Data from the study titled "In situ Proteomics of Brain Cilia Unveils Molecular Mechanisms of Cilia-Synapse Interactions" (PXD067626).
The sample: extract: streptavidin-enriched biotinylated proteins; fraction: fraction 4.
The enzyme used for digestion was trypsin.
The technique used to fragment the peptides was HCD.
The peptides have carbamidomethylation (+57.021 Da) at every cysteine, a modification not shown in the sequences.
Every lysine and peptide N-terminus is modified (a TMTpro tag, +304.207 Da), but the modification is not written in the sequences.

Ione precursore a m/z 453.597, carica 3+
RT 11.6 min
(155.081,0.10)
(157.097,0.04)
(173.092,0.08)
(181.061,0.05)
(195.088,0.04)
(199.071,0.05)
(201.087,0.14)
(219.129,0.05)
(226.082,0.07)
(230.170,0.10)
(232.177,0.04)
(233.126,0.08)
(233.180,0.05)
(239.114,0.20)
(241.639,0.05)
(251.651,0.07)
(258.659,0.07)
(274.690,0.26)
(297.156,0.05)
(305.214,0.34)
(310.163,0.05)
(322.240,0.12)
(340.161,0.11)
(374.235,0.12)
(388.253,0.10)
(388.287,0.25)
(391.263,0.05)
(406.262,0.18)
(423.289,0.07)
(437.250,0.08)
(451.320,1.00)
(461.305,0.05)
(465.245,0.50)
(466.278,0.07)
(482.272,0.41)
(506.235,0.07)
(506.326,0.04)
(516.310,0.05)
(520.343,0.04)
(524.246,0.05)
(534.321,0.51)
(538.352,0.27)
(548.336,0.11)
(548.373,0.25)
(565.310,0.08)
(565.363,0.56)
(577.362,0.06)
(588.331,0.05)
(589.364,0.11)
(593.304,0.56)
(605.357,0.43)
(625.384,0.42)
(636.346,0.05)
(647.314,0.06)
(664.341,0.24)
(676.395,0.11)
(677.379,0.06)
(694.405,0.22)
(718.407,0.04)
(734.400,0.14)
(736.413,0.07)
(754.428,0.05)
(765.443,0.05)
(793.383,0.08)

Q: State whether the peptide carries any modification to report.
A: The answer is no.

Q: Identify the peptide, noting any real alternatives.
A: TQAESSK
How sure: near certain

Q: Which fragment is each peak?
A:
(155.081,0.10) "?"
(157.097,0.04) "?"
(173.092,0.08) "?"
(181.061,0.05) "?"
(195.088,0.04) "?"
(199.071,0.05) "?"
(201.087,0.14) "?"
(219.129,0.05) "?"
(226.082,0.07) "?"
(230.170,0.10) "?"
(232.177,0.04) "?"
(233.126,0.08) "?"
(233.180,0.05) "?"
(239.114,0.20) "?"
(241.639,0.05) "?"
(251.651,0.07) "?"
(258.659,0.07) "?"
(274.690,0.26) "?"
(297.156,0.05) "?"
(305.214,0.34) "cleaved tag"
(310.163,0.05) "?"
(322.240,0.12) "?"
(340.161,0.11) "?"
(374.235,0.12) "?"
(388.253,0.10) "?"
(388.287,0.25) "?"
(391.263,0.05) "?"
(406.262,0.18) "b1"
(423.289,0.07) "?"
(437.250,0.08) "?"
(451.320,1.00) "y1"
(461.305,0.05) "?"
(465.245,0.50) "?"
(466.278,0.07) "?"
(482.272,0.41) "?"
(506.235,0.07) "?"
(506.326,0.04) "a2"
(516.310,0.05) "b2-H2O"
(520.343,0.04) "y2-H2O"
(524.246,0.05) "?"
(534.321,0.51) "b2"
(538.352,0.27) "y2"
(548.336,0.11) "?"
(548.373,0.25) "?"
(565.310,0.08) "?"
(565.363,0.56) "?"
(577.362,0.06) "a3"
(588.331,0.05) "b3-NH3"
(589.364,0.11) "?"
(593.304,0.56) "?"
(605.357,0.43) "b3"
(625.384,0.42) "y3"
(636.346,0.05) "?"
(647.314,0.06) "?"
(664.341,0.24) "?"
(676.395,0.11) "?"
(677.379,0.06) "?"
(694.405,0.22) "?"
(718.407,0.04) "?"
(734.400,0.14) "b4"
(736.413,0.07) "y4-H2O"
(754.428,0.05) "y4"
(765.443,0.05) "?"
(793.383,0.08) "?"

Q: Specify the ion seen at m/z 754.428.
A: The peak at m/z 754.428 belongs to y4, i.e. the last 4 residues (ESSK), charge 1+.

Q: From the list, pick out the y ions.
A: y1, y2, y3 and y4.